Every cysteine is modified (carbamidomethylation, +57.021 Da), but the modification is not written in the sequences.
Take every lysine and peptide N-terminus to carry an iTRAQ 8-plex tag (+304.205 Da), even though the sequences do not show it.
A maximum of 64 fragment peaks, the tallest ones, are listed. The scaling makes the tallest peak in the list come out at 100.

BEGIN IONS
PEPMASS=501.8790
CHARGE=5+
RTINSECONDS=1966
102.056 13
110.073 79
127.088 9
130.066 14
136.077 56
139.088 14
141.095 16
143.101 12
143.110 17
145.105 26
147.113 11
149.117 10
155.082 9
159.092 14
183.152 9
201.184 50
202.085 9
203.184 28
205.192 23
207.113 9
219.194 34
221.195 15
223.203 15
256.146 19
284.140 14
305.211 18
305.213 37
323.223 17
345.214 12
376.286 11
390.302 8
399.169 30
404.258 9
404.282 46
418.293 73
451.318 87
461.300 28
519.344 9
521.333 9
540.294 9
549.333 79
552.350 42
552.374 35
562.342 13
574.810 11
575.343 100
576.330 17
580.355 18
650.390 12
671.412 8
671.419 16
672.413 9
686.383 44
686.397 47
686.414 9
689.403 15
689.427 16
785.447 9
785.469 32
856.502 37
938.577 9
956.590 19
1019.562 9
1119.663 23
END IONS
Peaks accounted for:
mz,ion
451.318,y1
552.374,y2
689.427,y3
345.214,y3^2+
956.590,y6
1119.663,y7
404.282,b1
461.300,b2
575.343,b3
671.412,y3-H2O
785.469,y4-NH3
938.577,y6-H2O
376.286,a1
399.169,int. PWD
110.073,imm(H)
136.077,imm(Y)
159.092,imm(W)
305.213,tag ion
What it could be:
* VGNPWDSNVLYGPLHTK [0.99]
Chemical formula: C101[13C]14H177N29[15N]2O31; Calculated mass: 2504.3637 Da; Error: -2.0 ppm; Bond coverage: 8 of 16; Protein: aldehyde dehydrogenase (NAD(+)) (ALDH7A1, A0ABI7ZYH5); Species: Felis catus; Precursor neutral mass: 2504.359 Da; Order taken from the database: P4-L10, G12-L14

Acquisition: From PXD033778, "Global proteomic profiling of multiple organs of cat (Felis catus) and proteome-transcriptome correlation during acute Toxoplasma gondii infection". Sample organism: Felis catus. Recorded for this sample: time: 7 days post-infection. The protein sample was treated with trypsin for digestion. Which instrument? TripleTOF 5600.